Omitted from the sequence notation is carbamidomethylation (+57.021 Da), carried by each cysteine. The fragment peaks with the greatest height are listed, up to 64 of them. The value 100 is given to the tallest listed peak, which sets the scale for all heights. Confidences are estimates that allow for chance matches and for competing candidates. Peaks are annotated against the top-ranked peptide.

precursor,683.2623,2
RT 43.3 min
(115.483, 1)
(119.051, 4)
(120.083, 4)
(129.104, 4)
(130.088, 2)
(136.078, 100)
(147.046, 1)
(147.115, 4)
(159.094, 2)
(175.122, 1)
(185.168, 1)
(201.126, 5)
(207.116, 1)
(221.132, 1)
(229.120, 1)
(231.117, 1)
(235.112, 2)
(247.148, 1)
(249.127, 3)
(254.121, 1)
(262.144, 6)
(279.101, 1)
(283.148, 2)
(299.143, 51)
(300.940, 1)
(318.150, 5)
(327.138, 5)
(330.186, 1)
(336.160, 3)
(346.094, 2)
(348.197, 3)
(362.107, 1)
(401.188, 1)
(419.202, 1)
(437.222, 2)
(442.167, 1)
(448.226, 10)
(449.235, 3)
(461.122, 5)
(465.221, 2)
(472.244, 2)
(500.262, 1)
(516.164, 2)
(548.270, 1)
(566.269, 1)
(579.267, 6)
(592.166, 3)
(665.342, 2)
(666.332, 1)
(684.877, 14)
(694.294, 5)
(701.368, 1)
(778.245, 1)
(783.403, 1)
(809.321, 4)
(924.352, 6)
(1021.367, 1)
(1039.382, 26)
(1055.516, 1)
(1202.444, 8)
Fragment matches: {"136.078": "imm(Y)", "299.143": "a2", "1039.382": "y8", "448.226": "y3", "1202.444": "y9", "262.144": "y2", "579.267": "y4", "924.352": "y7", "327.138": "b2", "694.294": "y5", "461.122": "internal-DDDD", "147.115": "y1", "809.321": "y6", "129.104": "y1-H2O", "346.094": "internal-DDD", "159.094": "imm(W)", "130.088": "y1-NH3", "279.101": "internal-YD", "442.167": "b3", "1021.367": "y8-H2O", "362.107": "internal-DDM"}
Candidates, best first:
1) YYDDDDMWDK 99%
Elemental formula: C60H76N12O23S
Monoisotopic mass: 1364.4867 Da
Intensity explained: 74%
Cleavages seen: 9 of 9
Order not shown by the fragments: none

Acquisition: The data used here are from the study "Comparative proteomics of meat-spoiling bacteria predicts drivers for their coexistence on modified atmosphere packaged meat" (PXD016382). Enzymatic digestion was performed using trypsin. Fragmentation by HCD; spectra measured on Q Exactive HF-X.